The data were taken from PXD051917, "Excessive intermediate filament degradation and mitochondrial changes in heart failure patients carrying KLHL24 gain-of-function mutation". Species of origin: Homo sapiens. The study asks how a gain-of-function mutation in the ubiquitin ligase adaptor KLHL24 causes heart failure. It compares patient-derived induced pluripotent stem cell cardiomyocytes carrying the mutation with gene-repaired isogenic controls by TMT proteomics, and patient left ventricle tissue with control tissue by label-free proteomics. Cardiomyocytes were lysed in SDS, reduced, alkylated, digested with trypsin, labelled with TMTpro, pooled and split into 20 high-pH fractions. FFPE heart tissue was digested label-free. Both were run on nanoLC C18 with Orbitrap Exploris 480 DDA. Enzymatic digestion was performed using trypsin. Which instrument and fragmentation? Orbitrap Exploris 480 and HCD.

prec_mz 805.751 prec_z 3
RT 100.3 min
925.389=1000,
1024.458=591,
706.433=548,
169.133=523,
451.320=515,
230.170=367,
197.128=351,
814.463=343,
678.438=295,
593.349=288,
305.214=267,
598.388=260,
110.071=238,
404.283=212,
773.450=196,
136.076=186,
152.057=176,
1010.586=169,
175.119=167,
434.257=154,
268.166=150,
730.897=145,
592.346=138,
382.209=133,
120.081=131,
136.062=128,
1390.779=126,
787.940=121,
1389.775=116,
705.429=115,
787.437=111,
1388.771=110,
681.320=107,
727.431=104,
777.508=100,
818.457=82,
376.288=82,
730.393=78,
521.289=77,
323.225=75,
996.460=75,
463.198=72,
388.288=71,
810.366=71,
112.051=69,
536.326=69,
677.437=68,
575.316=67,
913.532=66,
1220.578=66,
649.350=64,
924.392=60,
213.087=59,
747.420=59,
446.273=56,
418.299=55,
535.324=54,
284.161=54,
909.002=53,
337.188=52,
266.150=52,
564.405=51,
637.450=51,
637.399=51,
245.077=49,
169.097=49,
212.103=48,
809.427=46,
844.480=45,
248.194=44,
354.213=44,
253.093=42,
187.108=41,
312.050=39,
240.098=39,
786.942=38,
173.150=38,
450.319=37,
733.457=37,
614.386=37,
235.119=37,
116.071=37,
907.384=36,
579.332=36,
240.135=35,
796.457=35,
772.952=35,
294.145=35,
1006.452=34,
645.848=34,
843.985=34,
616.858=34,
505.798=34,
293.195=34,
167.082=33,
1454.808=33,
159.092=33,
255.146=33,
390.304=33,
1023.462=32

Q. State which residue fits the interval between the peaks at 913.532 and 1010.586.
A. The step is 97.054; proline (P) has residue mass 97.053 and matches it.

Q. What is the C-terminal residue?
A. K = lysine.

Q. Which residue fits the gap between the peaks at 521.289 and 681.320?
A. gap=160.031; residue=cysteine (C) with carbamidomethylation; residue mass=160.031

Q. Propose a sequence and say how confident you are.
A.
1. (+304.21)-ESC(+57.02)EDVPVANPVSEFK(+304.21): secure

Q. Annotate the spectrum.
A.
451.320 → y1 +K(+304.21)
598.388 → y2 +F
727.431 → y3 +E
814.463 → y4 +S
913.532 → y5 +V
1010.586 → y6 +P
505.798 → y6++
434.257 → b1 +(+304.21)-E
521.289 → b2 +S
681.320 → b3 +C(+57.02)
810.366 → b4 +E
925.389 → b5 +D
1024.458 → b6 +V
1220.578 → b8 +PV
796.457 → y4-H2O
907.384 → b5-H2O
1006.452 → b6-H2O
996.460 → a6
266.150 → PVS-H2O internal
268.166 → PVA internal
284.161 → PVS internal
382.209 → PVAN internal
120.081 → immonium F
305.214 → cleaved tag

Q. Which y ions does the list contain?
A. y1, y2, y3, y4, y5 and y6.

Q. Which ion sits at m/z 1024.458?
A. m/z 1024.458, ion b6, the first 6 residues (ESCEDV), charge 1+.

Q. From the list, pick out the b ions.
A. b1, b2, b3, b4, b5, b6 and b8.